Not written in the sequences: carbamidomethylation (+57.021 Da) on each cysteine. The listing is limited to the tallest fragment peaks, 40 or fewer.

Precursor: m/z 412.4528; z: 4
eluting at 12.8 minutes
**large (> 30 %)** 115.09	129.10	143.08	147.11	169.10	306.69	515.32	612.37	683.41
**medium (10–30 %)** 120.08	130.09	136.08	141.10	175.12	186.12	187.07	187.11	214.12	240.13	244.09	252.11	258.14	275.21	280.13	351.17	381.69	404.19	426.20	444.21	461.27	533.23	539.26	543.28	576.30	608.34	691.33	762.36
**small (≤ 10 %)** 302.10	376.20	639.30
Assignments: 129.10 -> y1-H2O, 130.09 -> y1-NH3, 147.11 -> y1, 187.11 -> y3-NH3++, 240.13 -> b2-H2O, 258.14 -> b2, 275.21 -> y2, 302.10 -> internal-ADD, 381.69 -> y7++, 426.20 -> b4-H2O, 444.21 -> b4, 461.27 -> y4, 543.28 -> b5, 576.30 -> y5, 691.33 -> y6, 762.36 -> y7
Potential peptides:
1. KEGEVENVADDADKK (prob. 0.99)
Formula: C67H111N19O29 | Monoisotopic mass: 1645.7795 Da | Intensity explained: 36% | Backbone bonds with an ion: 9 of 14 | Precursor neutral mass: 1645.782 Da | Residues whose order the peaks leave open: K1-E2, G3-E4, E6-V8, A12-D13

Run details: Apparently 1 µg total protein injected on a Q Exactive with a 12 cm column at room temperature; acetic acid may have been used in extraction. Protease: trypsin. Which fragmentation method? HCD.